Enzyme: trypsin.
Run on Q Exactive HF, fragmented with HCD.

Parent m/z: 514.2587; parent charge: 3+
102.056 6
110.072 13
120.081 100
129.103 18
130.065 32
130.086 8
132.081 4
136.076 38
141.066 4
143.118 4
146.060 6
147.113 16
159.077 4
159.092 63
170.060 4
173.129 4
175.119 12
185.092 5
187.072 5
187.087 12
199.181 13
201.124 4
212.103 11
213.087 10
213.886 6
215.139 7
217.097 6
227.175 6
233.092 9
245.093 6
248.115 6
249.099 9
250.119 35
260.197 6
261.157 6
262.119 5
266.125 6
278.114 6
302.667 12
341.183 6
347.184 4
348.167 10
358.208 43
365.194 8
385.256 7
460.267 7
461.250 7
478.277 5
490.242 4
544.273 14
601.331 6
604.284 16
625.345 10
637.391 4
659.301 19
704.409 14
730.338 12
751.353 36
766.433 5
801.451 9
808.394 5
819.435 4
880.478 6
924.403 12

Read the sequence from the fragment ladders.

A precursor at m/z 514.2587 with charge 3+ means a neutral mass of 1539.754 Da.

y series, reading in from the C-terminus, initial value water plus a proton (19.018):
y1 147.113: +128.095 = K
y2 261.157: +114.044 = N
y3 358.208: +97.051 = P
y? 544.273: +186.065 = a mass that would fit W, or A + D, or E + G
y? 659.301: +115.028 = D
y? 730.338: +71.037 = A
From the final y ion to the full peptide (MH+): 810.42 = a gap, not read here

b series, N-terminal end first, starting from the mass of a proton (1.007):
b2 266.125: +265.118 = a mass that would fit H + Q
b3 365.194: +99.069 = V
b4 478.277: +113.083 = L/I
b5 625.345: +147.068 = F

Given the precursor mass, the b ion at 625.345 and the y ion at 730.338 break bonds that are 186.09 apart: W

Partial sequence: [265.118 Da]VLFWAD[186.065 Da]PNK. Each L may be isoleucine.

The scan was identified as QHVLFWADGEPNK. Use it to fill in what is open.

QH accounts for the 265.118 gap (calc. 265.117).
GE accounts for the 186.065 gap (calc. 186.064).
The whole peptide comes to 1539.747 Da, against 1539.754 measured.

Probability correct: 99%
Annotation: immonium E = 102.06, immonium H = 110.07, immonium F = 120.08, y1-18 = 129.10, y1-17 = 130.09, y1 = 147.11, AD-28 internal = 159.08, immonium W = 159.09, AD internal = 187.07, PN internal = 212.10, b2-18 = 248.12, b2-17 = 249.10, y2 = 261.16, b2 = 266.13, y3-17 = 341.18, b3-18 = 347.18, b3-17 = 348.17, y3 = 358.21, b3 = 365.19, b4-18 = 460.27, b4-17 = 461.25, b4 = 478.28, b8-18^2+ = 490.24, y5 = 544.27, b5 = 625.35, y6 = 659.30, y7 = 730.34